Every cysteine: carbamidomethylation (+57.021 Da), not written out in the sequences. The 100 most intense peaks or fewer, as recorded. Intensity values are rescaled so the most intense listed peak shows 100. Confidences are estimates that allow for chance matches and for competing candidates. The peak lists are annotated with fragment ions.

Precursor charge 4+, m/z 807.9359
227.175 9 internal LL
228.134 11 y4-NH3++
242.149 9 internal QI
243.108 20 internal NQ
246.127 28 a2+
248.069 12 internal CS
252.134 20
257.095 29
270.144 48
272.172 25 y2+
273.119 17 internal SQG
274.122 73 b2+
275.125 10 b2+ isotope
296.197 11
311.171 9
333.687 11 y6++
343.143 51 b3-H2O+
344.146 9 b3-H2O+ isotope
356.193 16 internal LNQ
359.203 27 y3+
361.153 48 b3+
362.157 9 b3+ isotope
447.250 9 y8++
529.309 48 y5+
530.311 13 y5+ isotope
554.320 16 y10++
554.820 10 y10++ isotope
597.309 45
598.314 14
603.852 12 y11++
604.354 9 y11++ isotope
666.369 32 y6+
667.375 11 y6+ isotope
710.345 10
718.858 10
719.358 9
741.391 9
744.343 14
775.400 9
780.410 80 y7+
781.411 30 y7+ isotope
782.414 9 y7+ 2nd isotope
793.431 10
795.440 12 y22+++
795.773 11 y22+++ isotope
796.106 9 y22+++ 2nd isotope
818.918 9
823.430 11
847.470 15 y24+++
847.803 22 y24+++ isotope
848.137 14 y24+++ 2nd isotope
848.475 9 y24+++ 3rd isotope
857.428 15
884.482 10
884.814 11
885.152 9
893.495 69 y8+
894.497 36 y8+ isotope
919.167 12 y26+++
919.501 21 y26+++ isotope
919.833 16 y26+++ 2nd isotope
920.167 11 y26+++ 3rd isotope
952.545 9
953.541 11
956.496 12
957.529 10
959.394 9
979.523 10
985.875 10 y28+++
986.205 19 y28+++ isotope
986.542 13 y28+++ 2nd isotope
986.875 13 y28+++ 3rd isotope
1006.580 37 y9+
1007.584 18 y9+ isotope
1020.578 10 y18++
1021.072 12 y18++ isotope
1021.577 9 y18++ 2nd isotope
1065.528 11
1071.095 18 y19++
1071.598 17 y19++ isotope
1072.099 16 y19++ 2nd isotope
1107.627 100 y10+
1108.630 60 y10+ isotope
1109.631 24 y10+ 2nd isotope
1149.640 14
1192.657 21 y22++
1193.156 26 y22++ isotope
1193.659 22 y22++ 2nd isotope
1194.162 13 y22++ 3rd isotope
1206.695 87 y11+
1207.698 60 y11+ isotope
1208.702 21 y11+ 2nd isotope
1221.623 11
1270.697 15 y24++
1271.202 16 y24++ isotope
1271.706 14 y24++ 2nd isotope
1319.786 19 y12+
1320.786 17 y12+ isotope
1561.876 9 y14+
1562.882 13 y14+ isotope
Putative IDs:
- LCSLSQGVSGVTHDLLNQIVTLINHGISPR (prob. 0.99)
PTMs: only the fixed ones
Formula: C139H234N42O44S
Precursor error: +1.9 ppm
Matched intensity: 80%
Bond coverage: 18 of 29
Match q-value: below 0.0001
Observed mass: 3227.714 Da
Probable second peptide in the scan: GAALTTFISLAGSYLVLM[+15.9949]PNNPR [z=3] - y5+ 597.31, y6+ 744.34, y7+ 857.43, y8+ 956.50

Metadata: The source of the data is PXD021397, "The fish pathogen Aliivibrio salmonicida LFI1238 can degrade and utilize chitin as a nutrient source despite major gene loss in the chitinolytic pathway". The analysed material came from Aliivibrio salmonicida LFI1238. Conditions of this sample: strain: LFI1238; medium: minimal medium with 1% beta-chitin as sole carbon source; time: mid-exponential phase. Protease used: trypsin. How were the spectra acquired? On Q Exactive, using HCD.